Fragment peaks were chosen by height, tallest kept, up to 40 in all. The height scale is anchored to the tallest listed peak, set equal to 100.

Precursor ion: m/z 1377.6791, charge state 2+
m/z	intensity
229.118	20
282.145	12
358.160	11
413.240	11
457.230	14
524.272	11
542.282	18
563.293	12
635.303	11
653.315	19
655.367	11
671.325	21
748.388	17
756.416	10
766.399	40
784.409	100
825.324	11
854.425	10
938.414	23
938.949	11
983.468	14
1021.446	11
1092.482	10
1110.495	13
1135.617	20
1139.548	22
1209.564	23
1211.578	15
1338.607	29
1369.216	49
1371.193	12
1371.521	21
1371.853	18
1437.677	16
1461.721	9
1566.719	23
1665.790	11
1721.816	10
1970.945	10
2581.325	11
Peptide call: EIEPTTLPEEPEENITAVEVEVLSS, 60%
Fragment annotation: 358.16 is internal EVE, 413.24 is internal PTTL, 457.23 is internal VEVE, 653.32 is b6-H2O, 671.33 is b6, 756.42 is a7, 766.40 is b7-H2O, 784.41 is b7, 1139.55 is b10, 1721.82 is b15, 1970.95 is y18

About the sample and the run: Sample origin: Synechocystis sp. PCC 6803 substr. GT-I. Conditions of this sample: strain: PCC 6803 substrain GT-I; material: cells; medium: BG-11; setting: turbidostat photobioreactor, artificial day-night light regime, 7% CO2. The protein sample was treated with trypsin for digestion. The fragmentation method was HCD, and the measurements were made on Q Exactive HF.